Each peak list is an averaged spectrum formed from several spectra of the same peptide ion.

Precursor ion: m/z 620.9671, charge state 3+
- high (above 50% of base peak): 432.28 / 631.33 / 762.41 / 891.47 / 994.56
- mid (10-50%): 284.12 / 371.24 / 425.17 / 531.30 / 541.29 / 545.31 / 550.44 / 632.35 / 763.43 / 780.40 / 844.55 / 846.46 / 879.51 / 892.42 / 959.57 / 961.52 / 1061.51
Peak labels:
432.28	y(4)
631.33	y(6) +AQ
762.41	y(7) +M
891.47	y(8) +E
1061.51	y(10) +GL
531.30	y(10)^2
541.29	b(7)
550.44	b(13)^2
425.17	b(6)-17
632.35	y(6) isotope
763.43	y(7) isotope
892.42	y(8) isotope
Rank 1: AANAGGVATSGLEMAQN[+0.9840]AAR 0.90
Elemental formula: C74H125N25O29S | Monoisotopic mass: 1859.8796 Da | Share of listed intensity explained: 66% | Cleavages seen: 6 of 19 | Protein: NADP-specific glutamate dehydrogenase (gdhA, P00370) | Position in protein: 371-390 | Taxon: Escherichia coli

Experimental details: The sample was sourced from Escherichia coli. These are HCD spectra. Fragment tolerance: 0.5 m/z.